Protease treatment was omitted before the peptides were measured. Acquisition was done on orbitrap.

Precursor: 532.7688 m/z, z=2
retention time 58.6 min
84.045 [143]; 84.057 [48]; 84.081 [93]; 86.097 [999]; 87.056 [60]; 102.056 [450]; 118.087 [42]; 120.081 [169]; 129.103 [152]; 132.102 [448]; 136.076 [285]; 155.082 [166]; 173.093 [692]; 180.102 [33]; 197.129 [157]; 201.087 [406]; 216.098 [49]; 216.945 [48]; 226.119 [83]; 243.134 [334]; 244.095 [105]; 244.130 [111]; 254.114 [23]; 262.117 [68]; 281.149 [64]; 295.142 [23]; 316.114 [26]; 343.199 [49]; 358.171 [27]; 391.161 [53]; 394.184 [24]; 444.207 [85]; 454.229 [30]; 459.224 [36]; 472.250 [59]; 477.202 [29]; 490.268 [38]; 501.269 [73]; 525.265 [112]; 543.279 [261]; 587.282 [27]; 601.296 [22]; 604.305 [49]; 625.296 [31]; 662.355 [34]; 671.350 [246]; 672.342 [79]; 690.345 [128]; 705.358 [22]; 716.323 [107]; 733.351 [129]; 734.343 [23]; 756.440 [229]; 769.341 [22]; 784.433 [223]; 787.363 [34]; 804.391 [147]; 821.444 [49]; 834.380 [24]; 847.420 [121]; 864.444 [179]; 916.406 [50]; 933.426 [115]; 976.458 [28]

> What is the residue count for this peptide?
It contains 9 residues.

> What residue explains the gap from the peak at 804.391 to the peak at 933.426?
Here the gap is 129.035, a match for glutamate (E) with its residue mass of 129.043.

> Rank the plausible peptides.
AEDKVFNEI
Reliability: firm, 99%

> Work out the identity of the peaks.
84.045  E-H2O immonium
84.081  K-NH3 immonium
86.097  L/I immonium
87.056  N immonium
102.056  E immonium
120.081  F immonium
132.102  y1
173.093  a2
201.087  b2
216.098  internal-NE-CO
243.134  y2-H2O
244.095  internal-NE
244.130  internal-DK
262.117  internal-FN
316.114  b3
343.199  internal-DKV
391.161  internal-FNE
394.184  b7-NH3²⁺
444.207  b4
490.268  internal-DKVF
525.265  b5-H2O
543.279  b5
604.305  y5-NH3
662.355  a6
672.342  b6-H2O
690.345  b6
787.363  b7-NH3
804.391  b7
847.420  y7-NH3
864.444  y7
916.406  b8-NH3
933.426  b8
976.458  y8-NH3

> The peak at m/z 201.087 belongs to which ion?
The ion observed at m/z 201.087 is b2. It represents the first 2 residues (AE), charge 1+.

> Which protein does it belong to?
Vacuolar protein sorting-associated protein 33B (VPS33B, Q9H267), residues 281 to 289.